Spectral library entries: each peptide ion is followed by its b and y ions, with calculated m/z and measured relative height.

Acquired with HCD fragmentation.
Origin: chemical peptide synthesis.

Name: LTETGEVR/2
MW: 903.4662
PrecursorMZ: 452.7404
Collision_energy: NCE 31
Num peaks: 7
175.119 12 y1
215.139 30 b2
274.187 21 y2
460.251 20 y4
561.299 51 y5
690.342 100 y6
791.389 53 y7

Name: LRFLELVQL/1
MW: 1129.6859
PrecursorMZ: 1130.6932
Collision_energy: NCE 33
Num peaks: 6
270.192 5 b2
659.388 22 b5
772.472 6 b6
871.540 9 b7
999.599 13 b8
1017.609 100 y8

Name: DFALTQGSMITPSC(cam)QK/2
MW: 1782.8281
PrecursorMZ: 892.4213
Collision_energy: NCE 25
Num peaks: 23
147.113 2 y1
263.103 22 b2
334.140 60 b3
435.202 6 y3
447.224 15 b4
548.271 15 b5
619.287 100 y5
669.313 11 y12²⁺
676.330 3 b6
720.334 72 y6
725.855 9 y13²⁺
733.352 4 b7
820.384 8 b8
833.419 29 y7
951.424 4 b9
964.459 15 y8
1051.491 23 y9
1064.508 7 b10
1108.513 67 y10
1165.556 11 b11
1236.571 30 y11
1337.619 54 y12
1450.703 8 y13

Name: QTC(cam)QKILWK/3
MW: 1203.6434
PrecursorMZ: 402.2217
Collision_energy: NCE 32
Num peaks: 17
147.113 100 y1
223.642 2 y3²⁺
230.114 3 b2
280.184 1 y4²⁺
333.192 96 y2
344.231 5 y5²⁺
390.144 14 b3
408.261 1 y6²⁺
446.276 60 y3
488.276 16 y7²⁺
529.776 2 b8²⁺
538.800 6 y8²⁺
559.360 27 y4
646.298 1 b5
687.455 8 y5
759.382 1 b6
815.514 4 y6

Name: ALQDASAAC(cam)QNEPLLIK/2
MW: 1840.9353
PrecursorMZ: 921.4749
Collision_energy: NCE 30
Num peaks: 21
147.113 35 y1
185.128 26 b2
260.197 39 y2
313.187 23 b3
373.281 22 y3
428.214 30 b4
499.251 17 b5
583.418 100 y5
586.283 15 b6
657.320 8 b7
712.460 9 y6
728.357 13 b8
826.503 17 y7
954.562 14 y8
1114.593 52 y9
1185.630 61 y10
1256.667 36 y11
1259.532 8 b12
1343.699 51 y12
1414.736 19 y13
1529.763 14 y14

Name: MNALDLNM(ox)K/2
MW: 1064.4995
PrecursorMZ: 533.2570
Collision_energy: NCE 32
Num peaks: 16
147.113 4 y1
246.091 100 b2
294.148 23 y2
317.128 64 b3
375.197 1 y6²⁺
408.191 33 y3
410.715 1 y7²⁺
430.212 2 b4
467.737 1 y8²⁺
521.275 37 y4
545.239 1 b5
636.302 78 y5
749.386 43 y6
772.366 1 b7
820.423 48 y7
934.466 26 y8

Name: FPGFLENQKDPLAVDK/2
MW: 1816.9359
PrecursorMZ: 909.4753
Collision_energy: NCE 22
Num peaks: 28
147.113 8 y1
245.128 3 b2
262.140 24 y2
302.150 4 b3
361.208 16 y3
432.245 12 y4
449.218 8 b4
562.302 8 b5
642.382 100 y6
691.345 11 b6
729.375 10 b13²⁺
757.409 11 y7
758.904 4 y13²⁺
778.909 32 b14²⁺
787.415 44 y14²⁺
835.941 28 y15²⁺
836.422 59 b15²⁺
885.504 8 y8
933.446 8 b8
1013.563 4 y9
1061.542 9 b9
1127.605 8 y10
1176.568 65 b10
1256.648 5 y11
1369.732 6 y12
1386.705 5 b12
1457.742 9 b13
1556.811 9 b14

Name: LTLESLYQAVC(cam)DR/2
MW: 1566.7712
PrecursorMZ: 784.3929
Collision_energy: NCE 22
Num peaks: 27
175.119 6 y1
215.139 15 b2
290.146 14 y2
328.223 4 b3
450.177 68 y3
457.266 26 b4
544.298 15 b5
549.245 38 y4
556.264 3 y9²⁺
620.282 56 y5
620.785 4 y10²⁺
657.382 23 b6
677.327 38 y11²⁺
727.851 7 y12²⁺
748.341 62 y6
820.445 13 b7
911.404 100 y7
948.504 12 b8
1019.541 14 b9
1024.488 25 y8
1111.520 60 y9
1118.609 14 b10
1240.563 24 y10
1278.640 2 b11
1353.647 12 y11
1393.667 2 b12
1454.694 1 y12

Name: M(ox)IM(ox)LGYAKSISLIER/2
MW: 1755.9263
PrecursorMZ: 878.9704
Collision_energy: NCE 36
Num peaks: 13
175.119 44 y1
261.127 56 b2
408.162 25 b3
530.330 14 y4
617.362 13 y5
730.446 17 y6
748.911 16 y13²⁺
817.478 61 y7
945.573 51 y8
1016.610 62 y9
1179.673 41 y10
1236.695 100 y11
1349.779 34 y12

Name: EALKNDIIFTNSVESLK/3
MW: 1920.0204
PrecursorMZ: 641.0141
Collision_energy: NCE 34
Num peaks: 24
147.113 34 y1
201.087 14 b2
260.197 16 y2
314.171 7 b3
336.172 4 b6²⁺
347.229 50 y3
392.714 4 b7²⁺
439.235 3 y8²⁺
442.266 5 b4
476.271 54 y4
575.340 33 y5
662.372 57 y6
671.336 76 b6
683.367 3 y12²⁺
723.385 2 b13²⁺
740.388 4 y13²⁺
776.415 85 y7
784.420 100 b7
804.436 3 y14²⁺
877.463 92 y8
897.504 37 b8
1024.531 92 y9
1044.572 6 b9
1137.615 14 y10

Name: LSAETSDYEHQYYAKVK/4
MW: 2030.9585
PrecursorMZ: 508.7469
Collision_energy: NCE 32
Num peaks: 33
147.113 16 y1
201.123 35 b2
246.181 20 y2
272.160 3 b3
304.692 2 y5²⁺
374.276 8 y3
386.224 1 y6²⁺
401.203 5 b4
443.559 5 y10³⁺
445.313 16 y4
450.253 1 y7²⁺
481.902 3 y11³⁺
502.251 3 b5
510.912 6 y12³⁺
518.782 21 y8²⁺
544.595 5 y13³⁺
583.304 17 y9²⁺
608.377 13 y5
611.288 2 y15³⁺
631.270 1 b11²⁺
640.299 3 y16³⁺
664.835 41 y10²⁺
704.310 3 b7
722.349 45 y11²⁺
765.865 68 y12²⁺
771.440 13 y6
816.389 100 y13²⁺
880.910 42 y14²⁺
899.499 11 y7
916.429 4 y15²⁺
1036.557 9 y8
1165.600 3 y9
1328.663 1 y10

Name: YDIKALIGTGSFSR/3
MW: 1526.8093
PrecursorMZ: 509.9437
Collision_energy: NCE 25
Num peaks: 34
175.119 3 y1
205.113 2 y3²⁺
248.629 3 y4²⁺
262.151 9 y2
277.140 3 y5²⁺
279.098 26 b2
327.664 12 y6²⁺
352.703 5 b6²⁺
356.175 4 y7²⁺
392.182 5 b3
409.219 22 y3
409.245 3 b7²⁺
412.717 2 y8²⁺
437.755 3 b8²⁺
469.259 1 y9²⁺
488.279 4 b9²⁺
496.251 35 y4
516.790 2 b10²⁺
520.277 3 b4
553.273 100 y5
568.825 9 y11²⁺
591.314 10 b5
625.367 20 y12²⁺
654.321 23 y6
682.880 15 y13²⁺
704.398 71 b6
711.342 81 y7
817.482 25 b7
824.426 6 y8
874.503 17 b8
937.510 2 y9
975.551 2 b9
1008.547 4 y10
1032.572 1 b10